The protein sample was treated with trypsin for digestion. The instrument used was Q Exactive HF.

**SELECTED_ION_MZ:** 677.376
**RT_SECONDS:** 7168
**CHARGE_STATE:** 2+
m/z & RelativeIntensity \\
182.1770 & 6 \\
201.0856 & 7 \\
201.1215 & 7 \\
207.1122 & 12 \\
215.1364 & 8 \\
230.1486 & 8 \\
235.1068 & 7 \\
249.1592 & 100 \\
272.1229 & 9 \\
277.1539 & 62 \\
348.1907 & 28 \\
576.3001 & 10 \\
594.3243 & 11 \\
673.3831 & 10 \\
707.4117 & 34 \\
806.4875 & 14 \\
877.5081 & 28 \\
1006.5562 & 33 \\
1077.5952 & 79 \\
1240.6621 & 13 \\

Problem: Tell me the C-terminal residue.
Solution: Lysine, K.

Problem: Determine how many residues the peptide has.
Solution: Its length is 12 residues.

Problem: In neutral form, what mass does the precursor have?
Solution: From (m/z − 1.00728) × 2 we get 1352.737 Da.

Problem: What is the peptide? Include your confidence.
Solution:
1. IYAEAVLSMTKK - 99%

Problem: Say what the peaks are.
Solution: 249.16 [a2]; 1077.60 [y10]; 277.15 [b2]; 707.41 [y6]; 1006.56 [y9]; 348.19 [b3]; 877.51 [y8]; 806.49 [y7]; 1240.66 [y11]; 207.11 [int(YA-CO)]; 594.32 [y5]; 272.12 [int(AEA)]; 230.15 [int(TK)]; 201.12 [int(LS)]; 235.11 [int(YA)]; 201.09 [int(AE)]

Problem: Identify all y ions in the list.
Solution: y5, y6, y7, y8, y9, y10 and y11.

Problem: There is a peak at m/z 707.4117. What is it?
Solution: The peak at m/z 707.4117 is y6: the last 6 residues (LSMTKK), charge 1+.

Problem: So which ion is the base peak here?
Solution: For m/z 249.1592, the assignment is a2: the first 2 residues (IY), charge 1+, minus CO.

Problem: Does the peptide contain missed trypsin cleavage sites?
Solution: The peptide has 1, after K11.